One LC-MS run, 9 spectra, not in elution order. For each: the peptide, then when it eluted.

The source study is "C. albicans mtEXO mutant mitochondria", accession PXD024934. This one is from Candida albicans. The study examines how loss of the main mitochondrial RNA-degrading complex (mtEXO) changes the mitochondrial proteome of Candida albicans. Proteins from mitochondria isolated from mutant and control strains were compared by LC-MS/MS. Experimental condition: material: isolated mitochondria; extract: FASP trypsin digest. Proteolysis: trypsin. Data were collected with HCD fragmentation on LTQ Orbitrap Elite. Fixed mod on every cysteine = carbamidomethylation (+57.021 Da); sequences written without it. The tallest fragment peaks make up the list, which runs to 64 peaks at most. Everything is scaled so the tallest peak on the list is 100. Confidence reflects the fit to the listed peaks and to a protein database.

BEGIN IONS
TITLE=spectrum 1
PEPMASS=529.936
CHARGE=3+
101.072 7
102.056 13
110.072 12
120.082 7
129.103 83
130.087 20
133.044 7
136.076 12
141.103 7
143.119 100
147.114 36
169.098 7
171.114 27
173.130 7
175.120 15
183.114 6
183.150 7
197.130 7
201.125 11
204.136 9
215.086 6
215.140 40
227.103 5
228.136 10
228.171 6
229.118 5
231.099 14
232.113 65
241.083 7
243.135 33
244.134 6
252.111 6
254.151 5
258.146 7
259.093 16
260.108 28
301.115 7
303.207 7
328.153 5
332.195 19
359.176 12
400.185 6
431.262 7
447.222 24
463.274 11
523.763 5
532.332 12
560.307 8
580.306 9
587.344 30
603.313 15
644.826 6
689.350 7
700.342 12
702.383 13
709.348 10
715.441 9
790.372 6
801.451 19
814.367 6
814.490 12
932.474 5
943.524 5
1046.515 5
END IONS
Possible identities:
1. AVEELNDKEIN[Deamidated]GQK | 0.99
Peak annotations:
147.114: y1 +K
332.195: y3 +GQ
447.222: y4 +N[Deamidated]
560.307: y5 +I
689.350: y6 +E
932.474: y8 +DK
1046.515: y9 +N
523.763: y9^2
580.306: y10^2 +L
644.826: y11^2 +E
709.348: y12^2 +E
171.114: b2 +AV
129.103: y1-H2O
130.087: y1-NH3
258.146: y2-NH3
700.342: y12-H2O^2
143.119: a2
301.115: int N[Deamidated]GQ
101.072: imm Q
102.056: imm E
Recorded at 36.3 min

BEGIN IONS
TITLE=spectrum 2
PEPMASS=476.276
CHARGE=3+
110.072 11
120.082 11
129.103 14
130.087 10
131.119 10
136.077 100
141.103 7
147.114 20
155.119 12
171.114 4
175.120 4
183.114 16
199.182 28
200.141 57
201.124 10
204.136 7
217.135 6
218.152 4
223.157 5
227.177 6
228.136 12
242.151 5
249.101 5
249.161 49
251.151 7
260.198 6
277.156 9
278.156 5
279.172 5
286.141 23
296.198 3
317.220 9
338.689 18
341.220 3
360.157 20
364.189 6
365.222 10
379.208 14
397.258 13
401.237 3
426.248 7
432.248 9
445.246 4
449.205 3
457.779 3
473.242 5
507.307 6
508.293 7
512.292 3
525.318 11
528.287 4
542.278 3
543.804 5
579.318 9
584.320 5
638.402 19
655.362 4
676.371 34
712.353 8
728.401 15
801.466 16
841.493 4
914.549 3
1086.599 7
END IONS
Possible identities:
1. NLIGDLYIQHIK | 0.99
Peak annotations:
147.114: y1 +K
260.198: y2 +I
397.258: y3 +H
525.318: y4 +Q
638.402: y5 +I
801.466: y6 +Y
401.237: y6^2
914.549: y7 +L
457.779: y7^2
1086.599: y9 +GD
543.804: y9^2
228.136: b2 +NL
341.220: b3 +I
584.320: b10^2
129.103: y1-H2O
130.087: y1-NH3
507.307: y4-H2O
508.293: y4-NH3
200.141: a2
171.114: int IG
199.182: int LI-CO
223.157: int HI-CO
227.177: int LI
242.151: int IQ
249.161: int LY-CO
251.151: int HI
277.156: int LY
286.141: int IGD
379.208: int IQH
449.205: int GDLY
542.278: int YIQH
110.072: imm H
136.077: imm Y
Recorded at 100.5 min

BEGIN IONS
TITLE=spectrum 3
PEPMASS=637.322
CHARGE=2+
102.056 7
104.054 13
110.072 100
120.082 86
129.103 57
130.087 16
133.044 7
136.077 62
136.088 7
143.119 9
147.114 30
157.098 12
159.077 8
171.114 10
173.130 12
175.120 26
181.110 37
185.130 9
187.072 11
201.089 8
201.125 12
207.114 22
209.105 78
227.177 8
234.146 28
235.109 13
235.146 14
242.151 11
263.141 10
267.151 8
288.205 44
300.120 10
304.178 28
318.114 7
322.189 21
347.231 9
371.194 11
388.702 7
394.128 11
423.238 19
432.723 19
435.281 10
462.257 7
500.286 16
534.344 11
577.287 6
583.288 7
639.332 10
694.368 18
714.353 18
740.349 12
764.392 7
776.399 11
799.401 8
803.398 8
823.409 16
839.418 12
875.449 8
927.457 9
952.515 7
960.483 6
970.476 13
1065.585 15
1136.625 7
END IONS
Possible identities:
1. GVFFEGHPDLR | 0.99
Peak annotations:
175.120: y1 +R
288.205: y2 +L
500.286: y4 +PD
694.368: y6 +GH
823.409: y7 +E
970.476: y8 +F
157.098: b2 +GV
129.103: a2
102.056: imm E
110.072: imm H
120.082: imm F
Recorded at 70.0 min

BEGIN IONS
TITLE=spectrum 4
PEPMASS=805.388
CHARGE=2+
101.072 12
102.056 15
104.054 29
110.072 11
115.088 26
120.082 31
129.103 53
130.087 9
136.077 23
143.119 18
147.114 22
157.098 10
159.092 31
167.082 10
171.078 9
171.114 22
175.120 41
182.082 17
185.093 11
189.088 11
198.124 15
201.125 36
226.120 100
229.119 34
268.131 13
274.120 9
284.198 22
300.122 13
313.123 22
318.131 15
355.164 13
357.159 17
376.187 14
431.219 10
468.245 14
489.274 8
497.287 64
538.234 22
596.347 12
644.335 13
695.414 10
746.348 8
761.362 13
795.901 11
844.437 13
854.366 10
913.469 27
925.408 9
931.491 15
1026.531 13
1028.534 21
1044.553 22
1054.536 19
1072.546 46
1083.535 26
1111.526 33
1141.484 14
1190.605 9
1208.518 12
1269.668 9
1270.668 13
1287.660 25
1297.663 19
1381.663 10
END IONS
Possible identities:
1. VEFNDRPLTPQMY | 0.99
Peak annotations:
182.082: y1 +Y
313.123: y2 +M
538.234: y4 +PQ
1381.663: y11
229.119: b2 +VE
376.187: b3 +F
761.362: b6 +NDR
1072.546: b9 +PLT
1297.663: b11 +PQ
1054.536: b9-H2O
201.125: a2
1044.553: a9
1269.668: a11
357.159: int PQM
101.072: imm Q
102.056: imm E
104.054: imm M
120.082: imm F
136.077: imm Y
1270.668: a11 iso1
Recorded at 92.6 min

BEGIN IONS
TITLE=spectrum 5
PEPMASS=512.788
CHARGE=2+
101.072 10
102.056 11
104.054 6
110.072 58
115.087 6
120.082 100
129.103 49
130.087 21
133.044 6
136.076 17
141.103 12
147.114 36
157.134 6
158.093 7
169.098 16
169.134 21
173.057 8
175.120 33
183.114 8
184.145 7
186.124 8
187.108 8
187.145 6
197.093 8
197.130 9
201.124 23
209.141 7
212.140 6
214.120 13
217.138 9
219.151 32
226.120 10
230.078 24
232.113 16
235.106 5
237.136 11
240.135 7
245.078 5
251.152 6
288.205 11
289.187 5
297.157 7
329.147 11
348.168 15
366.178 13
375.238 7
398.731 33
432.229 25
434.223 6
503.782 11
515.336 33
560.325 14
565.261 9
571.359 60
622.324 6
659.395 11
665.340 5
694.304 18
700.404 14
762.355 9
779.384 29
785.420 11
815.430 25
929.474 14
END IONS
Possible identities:
1. EVHVKPGMK | 0.99
Peak annotations:
147.114: y1 +K
432.229: y4 +PGM
560.325: y5 +K
659.395: y6 +V
398.731: y7^2 +H
366.178: b3 +EVH
129.103: y1-H2O
130.087: y1-NH3
348.168: b3-H2O
102.056: a1
201.124: a2
503.782: parent-H2O^2
104.054: imm M
110.072: imm H
Recorded at 39.7 min

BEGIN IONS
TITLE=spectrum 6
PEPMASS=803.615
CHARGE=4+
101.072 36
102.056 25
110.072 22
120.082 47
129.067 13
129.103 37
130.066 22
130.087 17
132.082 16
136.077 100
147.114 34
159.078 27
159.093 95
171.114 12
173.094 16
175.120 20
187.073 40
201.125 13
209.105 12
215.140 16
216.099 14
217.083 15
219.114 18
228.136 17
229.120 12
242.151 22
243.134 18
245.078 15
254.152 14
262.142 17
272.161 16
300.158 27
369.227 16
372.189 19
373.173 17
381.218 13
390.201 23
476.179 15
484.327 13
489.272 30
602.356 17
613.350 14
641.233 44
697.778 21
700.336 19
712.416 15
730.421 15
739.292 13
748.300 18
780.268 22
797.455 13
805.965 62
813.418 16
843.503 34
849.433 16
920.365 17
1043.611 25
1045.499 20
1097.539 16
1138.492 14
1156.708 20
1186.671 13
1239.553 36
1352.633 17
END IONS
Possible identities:
1. HACCHNPTGMDLTSEQWDEVLQIVQDK | 0.99
Peak annotations:
147.114: y1 +K
262.142: y2 +D
390.201: y3 +Q
489.272: y4 +V
602.356: y5 +I
730.421: y6 +Q
843.503: y7 +L
209.105: b2 +HA
780.268: b6
641.233: b11^2
697.778: b12^2 +L
748.300: b13^2 +T
920.365: b16^2 +SEQ
129.103: y1-H2O
130.087: y1-NH3
372.189: y3-H2O
373.173: y3-NH3
712.416: y6-H2O
739.292: b13-H2O^2
101.072: imm Q
102.056: imm E
110.072: imm H
159.093: imm W
Recorded at 137.9 min

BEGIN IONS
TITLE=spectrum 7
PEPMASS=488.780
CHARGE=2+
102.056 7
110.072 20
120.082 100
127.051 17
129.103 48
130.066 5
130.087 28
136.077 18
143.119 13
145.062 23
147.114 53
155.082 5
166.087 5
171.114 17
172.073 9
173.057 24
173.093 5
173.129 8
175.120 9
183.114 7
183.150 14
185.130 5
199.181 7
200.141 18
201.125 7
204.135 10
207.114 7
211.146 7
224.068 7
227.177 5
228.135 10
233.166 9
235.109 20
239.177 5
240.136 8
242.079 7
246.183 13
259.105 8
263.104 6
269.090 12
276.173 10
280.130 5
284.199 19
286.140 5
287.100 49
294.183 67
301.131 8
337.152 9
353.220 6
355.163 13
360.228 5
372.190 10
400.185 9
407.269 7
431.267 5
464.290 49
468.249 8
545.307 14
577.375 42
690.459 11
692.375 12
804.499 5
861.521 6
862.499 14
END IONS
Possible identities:
1. N[Deamidated]GNIIGIFK | 0.98
Peak annotations:
147.114: y1 +K
294.183: y2 +F
407.269: y3 +I
464.290: y4 +G
577.375: y5 +I
690.459: y6 +I
804.499: y7 +N
861.521: y8 +G
431.267: y8^2
173.057: b2 +N[Deamidated]G
287.100: b3 +N
400.185: b4 +I
129.103: y1-H2O
130.087: y1-NH3
276.173: y2-H2O
269.090: b3-H2O
145.062: a2
259.105: a3
372.190: a4
143.119: int IG-CO
171.114: int IG
172.073: int GN
199.181: int II-CO
200.141: int NI-CO
227.177: int II
228.135: int NI
284.199: int IIG
120.082: imm F
Recorded at 114.7 min

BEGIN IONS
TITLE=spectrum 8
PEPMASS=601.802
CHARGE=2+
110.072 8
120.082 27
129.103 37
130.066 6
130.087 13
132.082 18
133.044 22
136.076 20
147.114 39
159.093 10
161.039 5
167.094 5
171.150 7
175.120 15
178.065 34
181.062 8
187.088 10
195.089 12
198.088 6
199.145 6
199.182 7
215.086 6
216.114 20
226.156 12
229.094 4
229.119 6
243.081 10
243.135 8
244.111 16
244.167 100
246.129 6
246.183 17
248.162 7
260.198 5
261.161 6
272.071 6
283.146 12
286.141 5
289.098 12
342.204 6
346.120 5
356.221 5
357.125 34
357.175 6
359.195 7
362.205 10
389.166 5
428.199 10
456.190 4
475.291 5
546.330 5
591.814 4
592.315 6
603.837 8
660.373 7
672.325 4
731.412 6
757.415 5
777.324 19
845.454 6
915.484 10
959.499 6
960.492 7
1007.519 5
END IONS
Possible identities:
1. GWNNANALNTK | 0.99
Peak annotations:
147.114: y1 +K
248.162: y2 +T
362.205: y3 +N
475.291: y4 +L
546.330: y5 +A
660.373: y6 +N
731.412: y7 +A
845.454: y8 +N
959.499: y9 +N
244.111: b2 +GW
129.103: y1-H2O
130.087: y1-NH3
216.114: a2
159.093: imm W
Recorded at 45.1 min

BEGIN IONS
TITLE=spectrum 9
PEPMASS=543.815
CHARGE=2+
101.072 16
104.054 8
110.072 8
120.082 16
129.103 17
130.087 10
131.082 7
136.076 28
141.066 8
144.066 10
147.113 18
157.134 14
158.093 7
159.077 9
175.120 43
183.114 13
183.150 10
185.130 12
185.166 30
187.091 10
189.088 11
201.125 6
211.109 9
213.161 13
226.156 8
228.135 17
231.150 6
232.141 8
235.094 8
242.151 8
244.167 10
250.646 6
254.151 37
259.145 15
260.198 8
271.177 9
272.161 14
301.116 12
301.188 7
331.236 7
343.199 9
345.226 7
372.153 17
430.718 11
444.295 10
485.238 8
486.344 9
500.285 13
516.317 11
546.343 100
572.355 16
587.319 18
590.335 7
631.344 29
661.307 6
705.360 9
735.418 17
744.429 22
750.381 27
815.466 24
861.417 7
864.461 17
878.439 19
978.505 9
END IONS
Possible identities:
1. GTIAIN[Deamidated]NAAIK | 0.95
Peak annotations:
147.113: y1 +K
260.198: y2 +I
331.236: y3 +A
516.317: y5 +NA
631.344: y6 +N[Deamidated]
744.429: y7 +I
815.466: y8 +A
159.077: b2 +GT
272.161: b3 +I
343.199: b4 +A
129.103: y1-H2O
130.087: y1-NH3
141.066: b2-H2O
254.151: b3-H2O
131.082: a2
244.167: a3
301.116: int N[Deamidated]NA
372.153: int N[Deamidated]NAA
Recorded at 56.3 min